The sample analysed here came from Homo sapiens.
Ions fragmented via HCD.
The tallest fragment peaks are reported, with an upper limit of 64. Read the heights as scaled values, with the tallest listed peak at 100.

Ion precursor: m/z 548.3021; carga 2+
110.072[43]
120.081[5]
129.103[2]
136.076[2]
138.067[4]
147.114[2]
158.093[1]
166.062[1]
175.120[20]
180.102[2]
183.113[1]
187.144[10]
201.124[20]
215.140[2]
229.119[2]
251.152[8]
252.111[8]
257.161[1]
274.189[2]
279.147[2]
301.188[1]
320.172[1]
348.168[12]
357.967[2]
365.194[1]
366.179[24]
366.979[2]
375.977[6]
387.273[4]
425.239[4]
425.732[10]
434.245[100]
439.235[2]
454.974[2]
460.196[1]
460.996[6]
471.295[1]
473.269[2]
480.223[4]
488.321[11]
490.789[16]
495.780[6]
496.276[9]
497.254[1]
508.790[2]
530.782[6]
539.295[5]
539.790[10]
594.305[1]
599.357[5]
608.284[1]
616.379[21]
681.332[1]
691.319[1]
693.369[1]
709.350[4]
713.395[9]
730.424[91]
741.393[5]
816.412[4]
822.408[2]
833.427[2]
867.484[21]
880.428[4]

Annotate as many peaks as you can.
y7++ at 434.245; y6+ at 730.424; imm(H) at 110.072; b3+ at 366.179; y7+ at 867.484; y5+ at 616.379; y1+ at 175.120; a2+ at 201.124; y8++ at 490.789; b3-H2O+ at 348.168; y4+ at 488.321; y7-NH3++ at 425.732; parent-NH3++ at 539.790; internal TL-CO at 187.144; y6-NH3+ at 713.395; internal HN at 252.111; internal LH at 251.152; parent-H2O++ at 539.295; y5-NH3+ at 599.357; y3+ at 387.273; y7-H2O++ at 425.239; b4+ at 480.223; y2+ at 274.189; internal TL at 215.140; b2+ at 229.119; b7+ at 822.408; internal LHN at 365.194; b6-H2O+ at 691.319; b5+ at 608.284; y2-NH3+ at 257.161; y4-NH3+ at 471.295; y1-NH3+ at 158.093

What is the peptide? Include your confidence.
DLHNQTLVR - very strong

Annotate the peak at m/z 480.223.
The peak at m/z 480.223 comes from b4+, that is, the first 4 residues (DLHN), charge 1+.

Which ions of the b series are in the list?
b2, b3, b4, b5 and b7.

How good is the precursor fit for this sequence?
The error is +5.8 ppm relative to the theoretical m/z of 548.2989.